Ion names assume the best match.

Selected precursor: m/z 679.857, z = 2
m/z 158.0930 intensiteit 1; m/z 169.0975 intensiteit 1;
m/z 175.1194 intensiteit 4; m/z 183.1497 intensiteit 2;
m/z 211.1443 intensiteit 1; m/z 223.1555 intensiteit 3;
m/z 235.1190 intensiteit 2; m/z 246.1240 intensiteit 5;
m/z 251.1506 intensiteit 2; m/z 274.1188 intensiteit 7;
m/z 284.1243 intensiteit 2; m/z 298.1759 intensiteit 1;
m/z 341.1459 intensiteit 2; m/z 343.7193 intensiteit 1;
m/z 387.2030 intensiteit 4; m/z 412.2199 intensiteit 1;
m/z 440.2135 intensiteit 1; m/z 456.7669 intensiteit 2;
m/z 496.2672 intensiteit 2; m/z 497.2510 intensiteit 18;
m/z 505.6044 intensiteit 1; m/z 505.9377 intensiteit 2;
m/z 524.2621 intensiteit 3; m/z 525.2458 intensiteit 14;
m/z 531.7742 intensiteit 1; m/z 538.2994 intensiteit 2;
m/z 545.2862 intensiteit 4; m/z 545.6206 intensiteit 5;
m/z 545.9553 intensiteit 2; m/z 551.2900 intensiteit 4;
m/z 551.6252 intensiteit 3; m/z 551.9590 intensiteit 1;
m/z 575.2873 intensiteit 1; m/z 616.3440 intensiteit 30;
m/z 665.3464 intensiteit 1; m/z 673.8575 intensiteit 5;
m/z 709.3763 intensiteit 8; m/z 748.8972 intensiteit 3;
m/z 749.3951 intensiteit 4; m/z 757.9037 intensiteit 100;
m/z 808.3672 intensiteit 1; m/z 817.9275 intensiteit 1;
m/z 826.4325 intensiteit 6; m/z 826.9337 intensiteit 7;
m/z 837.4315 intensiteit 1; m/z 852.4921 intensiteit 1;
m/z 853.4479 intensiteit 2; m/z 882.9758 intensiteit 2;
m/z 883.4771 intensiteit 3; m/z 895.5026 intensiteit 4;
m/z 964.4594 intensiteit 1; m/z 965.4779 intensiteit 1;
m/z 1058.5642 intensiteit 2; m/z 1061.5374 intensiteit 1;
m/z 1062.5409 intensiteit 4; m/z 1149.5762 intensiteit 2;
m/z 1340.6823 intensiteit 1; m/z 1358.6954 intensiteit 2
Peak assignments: 158.0930 = y1-NH3+; 175.1194 = y1+; 183.1497 = a2+; 211.1443 = b2+; 298.1759 = b3+; 1061.5374 = y11+
First choice: PLSPGAGSGLPYSR 0.35
Neutral mass: 1357.699 Da

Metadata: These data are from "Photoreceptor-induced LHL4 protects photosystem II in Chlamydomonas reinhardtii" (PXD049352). The sample was obtained from Chlamydomonas reinhardtii. The digestion used trypsin. Instrument = Orbitrap Exploris 480.